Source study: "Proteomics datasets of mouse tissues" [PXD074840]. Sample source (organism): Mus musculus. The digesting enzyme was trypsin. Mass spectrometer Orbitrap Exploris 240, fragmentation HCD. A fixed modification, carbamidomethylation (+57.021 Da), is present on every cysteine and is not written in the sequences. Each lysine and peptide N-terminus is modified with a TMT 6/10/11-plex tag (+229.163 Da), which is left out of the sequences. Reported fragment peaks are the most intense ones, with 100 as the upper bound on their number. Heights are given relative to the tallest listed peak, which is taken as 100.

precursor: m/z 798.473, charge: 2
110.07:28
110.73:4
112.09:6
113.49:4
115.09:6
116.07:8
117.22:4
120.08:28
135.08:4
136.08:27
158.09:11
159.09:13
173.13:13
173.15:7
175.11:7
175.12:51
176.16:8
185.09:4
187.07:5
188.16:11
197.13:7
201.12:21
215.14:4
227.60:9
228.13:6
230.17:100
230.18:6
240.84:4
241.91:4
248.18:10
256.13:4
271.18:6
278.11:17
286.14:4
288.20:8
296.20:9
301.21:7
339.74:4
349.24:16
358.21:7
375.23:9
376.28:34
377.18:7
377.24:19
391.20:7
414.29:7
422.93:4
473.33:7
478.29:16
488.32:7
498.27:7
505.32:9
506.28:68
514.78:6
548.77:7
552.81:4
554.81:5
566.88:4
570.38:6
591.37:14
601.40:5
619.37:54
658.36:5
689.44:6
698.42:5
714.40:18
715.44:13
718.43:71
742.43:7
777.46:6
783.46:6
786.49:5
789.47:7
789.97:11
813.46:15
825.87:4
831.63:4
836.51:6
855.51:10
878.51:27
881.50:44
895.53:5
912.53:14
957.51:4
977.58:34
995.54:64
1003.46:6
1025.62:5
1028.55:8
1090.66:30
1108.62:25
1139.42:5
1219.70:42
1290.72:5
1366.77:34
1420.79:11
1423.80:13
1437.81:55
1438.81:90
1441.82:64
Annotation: 112.09 is R-NH3 immonium | 120.08 is F immonium | 136.08 is Y immonium | 158.09 is y1-NH3 | 173.13 is internal-LS-CO | 175.12 is y1 | 201.12 is internal-LS | 228.13 is internal-NL | 230.17 is tag ion | 271.18 is y2-NH3 | 278.11 is internal-YN | 288.20 is y2 | 301.21 is y5 2+ | 349.24 is a1 | 358.21 is y3-NH3 | 375.23 is y3 | 377.18 is internal-VYN | 377.24 is b1 | 391.20 is internal-YNL | 478.29 is a2 | 488.32 is y4 | 506.28 is b2 | 591.37 is a3 | 601.40 is y5 | 619.37 is b3 | 698.42 is y6-NH3 | 715.44 is y6 | 718.43 is b4 | 789.47 is prec-H2O 2+ | 789.97 is prec-H2O 2+ isotope | 878.51 is y7 | 881.50 is b5 | 977.58 is y8 | 995.54 is b6 | 1090.66 is y9 | 1108.62 is b7 | 1219.70 is y10 | 1290.72 is b9-H2O
What it could be:
- FEIVYNLLSLR	confident
Modifications: only the fixed ones
Molecular formula: C73[13C]4H123N16[15N]O19
Theoretical neutral mass: 1594.9286 Da
Intensity explained: 57%
Bond coverage: 10 of 10
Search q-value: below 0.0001
Protein: NADH dehydrogenase [ubiquinone] iron-sulfur protein 3, mitochondrial (Ndufs3, Q9DCT2)
Species: Mus musculus
Observed mass: 1594.931 Da
Stretches of unproven order: none